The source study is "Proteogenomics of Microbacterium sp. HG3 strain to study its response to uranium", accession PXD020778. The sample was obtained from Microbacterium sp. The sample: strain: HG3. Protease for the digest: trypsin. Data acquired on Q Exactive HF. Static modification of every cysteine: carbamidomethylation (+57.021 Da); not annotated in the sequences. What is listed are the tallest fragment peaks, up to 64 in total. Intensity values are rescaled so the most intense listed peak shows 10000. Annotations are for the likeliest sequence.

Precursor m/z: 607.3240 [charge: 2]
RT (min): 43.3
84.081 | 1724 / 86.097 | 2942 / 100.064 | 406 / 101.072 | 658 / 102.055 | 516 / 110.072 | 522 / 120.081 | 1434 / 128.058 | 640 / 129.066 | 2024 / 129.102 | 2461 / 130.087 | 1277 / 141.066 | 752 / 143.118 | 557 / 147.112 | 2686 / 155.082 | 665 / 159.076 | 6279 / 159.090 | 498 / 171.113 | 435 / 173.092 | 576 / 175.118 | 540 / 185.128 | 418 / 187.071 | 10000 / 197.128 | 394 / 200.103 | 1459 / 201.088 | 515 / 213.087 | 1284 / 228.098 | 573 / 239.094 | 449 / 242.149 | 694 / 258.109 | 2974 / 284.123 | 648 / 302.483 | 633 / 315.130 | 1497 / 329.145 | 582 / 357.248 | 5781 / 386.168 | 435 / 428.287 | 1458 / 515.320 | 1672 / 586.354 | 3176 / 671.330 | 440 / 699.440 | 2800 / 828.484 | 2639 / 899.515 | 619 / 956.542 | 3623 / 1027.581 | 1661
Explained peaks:
  147.112 y1 +K
  357.248 y3 +PL
  428.287 y4 +A
  515.320 y5 +S
  586.354 y6 +A
  699.440 y7 +L
  828.484 y8 +E
  899.515 y9 +A
  956.542 y10 +G
  1027.581 y11 +A
  187.071 b2 +DA
  258.109 b3 +A
  315.130 b4 +G
  386.168 b5 +A
  129.102 y1-H2O
  130.087 y1-NH3
  159.076 a2
  101.072 internal AG-CO
  129.066 internal AG
  173.092 internal AE-CO
  185.128 internal LA
  200.103 internal AAG
  201.088 internal AE
  329.145 internal AGAE
  84.081 Imm-K-NH3
  86.097 Imm-L/I
  102.055 Imm-E
Potential peptides:
1. DAAGAELASAPLK (0.99)
Share of listed intensity explained: 84%
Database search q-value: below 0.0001
Order not fixed by the main ion series: D1-A2, P11-L12